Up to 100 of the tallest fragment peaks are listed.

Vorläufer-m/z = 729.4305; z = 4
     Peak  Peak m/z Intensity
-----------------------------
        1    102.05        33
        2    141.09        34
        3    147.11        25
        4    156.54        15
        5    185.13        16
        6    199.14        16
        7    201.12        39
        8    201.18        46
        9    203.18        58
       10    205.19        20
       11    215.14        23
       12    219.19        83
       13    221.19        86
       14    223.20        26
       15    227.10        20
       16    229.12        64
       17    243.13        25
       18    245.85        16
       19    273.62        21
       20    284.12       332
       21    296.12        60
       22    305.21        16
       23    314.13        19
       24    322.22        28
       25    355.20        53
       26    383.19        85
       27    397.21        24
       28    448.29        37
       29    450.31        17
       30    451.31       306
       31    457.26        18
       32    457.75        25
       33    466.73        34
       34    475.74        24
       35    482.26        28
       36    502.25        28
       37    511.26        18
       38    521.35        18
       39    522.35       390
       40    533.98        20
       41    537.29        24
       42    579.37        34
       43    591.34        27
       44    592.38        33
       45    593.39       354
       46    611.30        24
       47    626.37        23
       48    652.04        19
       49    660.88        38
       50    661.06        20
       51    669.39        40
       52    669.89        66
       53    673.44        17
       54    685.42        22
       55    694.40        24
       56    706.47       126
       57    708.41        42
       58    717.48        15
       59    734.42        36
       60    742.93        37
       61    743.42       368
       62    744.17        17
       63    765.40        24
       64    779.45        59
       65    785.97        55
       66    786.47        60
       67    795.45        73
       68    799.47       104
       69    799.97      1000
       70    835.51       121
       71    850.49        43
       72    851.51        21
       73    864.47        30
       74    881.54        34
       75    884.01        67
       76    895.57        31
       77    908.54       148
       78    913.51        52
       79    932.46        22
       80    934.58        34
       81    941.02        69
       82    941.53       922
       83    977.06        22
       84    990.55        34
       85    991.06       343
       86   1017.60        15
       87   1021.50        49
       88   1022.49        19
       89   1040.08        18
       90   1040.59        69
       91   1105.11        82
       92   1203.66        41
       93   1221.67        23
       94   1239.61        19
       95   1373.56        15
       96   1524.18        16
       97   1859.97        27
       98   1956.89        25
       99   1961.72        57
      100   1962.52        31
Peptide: [iTRAQ8plex]-TGK[iTRAQ8plex]PTGTSFLPADVVELAAK[iTRAQ8plex] [almost certain]
PTMs: an iTRAQ 8-plex tag on the N-terminus, an iTRAQ 8-plex tag on K3 and an iTRAQ 8-plex tag on K20 | Chemical formula: C111[13C]21H220N31[15N]3O38 | Order not shown by the fragments: T1-K3, P4-T7, P11-A12
Peak identities:
y1 451.31
y2 522.35
y3 593.39
y4 706.47
y5 835.51
y6 934.58
b3 895.57
b3^2+ 448.29
b7^2+ 626.37
b8^2+ 669.89
b9^2+ 743.42
b10^2+ 799.97
b12^2+ 884.01
b13^2+ 941.53
b14^2+ 991.06
b15^2+ 1040.59
b16^2+ 1105.11
b8-H2O^2+ 660.88
b9-H2O^2+ 734.42
int(LA) 185.13
int(VE-CO) 201.12
int(EL-CO) 215.14
int(VE) 229.12
int(EL) 243.13
int(PAD) 284.12
int(PADV) 383.19
int(LPAD) 397.21
int(PADVV) 482.26
int(PADVVE) 611.30
imm(E) 102.05
cleaved tag 305.21

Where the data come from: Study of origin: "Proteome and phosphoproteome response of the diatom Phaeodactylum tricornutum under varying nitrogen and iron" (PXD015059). Organism: Phaeodactylum tricornutum. Conditions of this sample: material: cells; fraction: fraction 4. Recorded on LTQ Orbitrap Velos.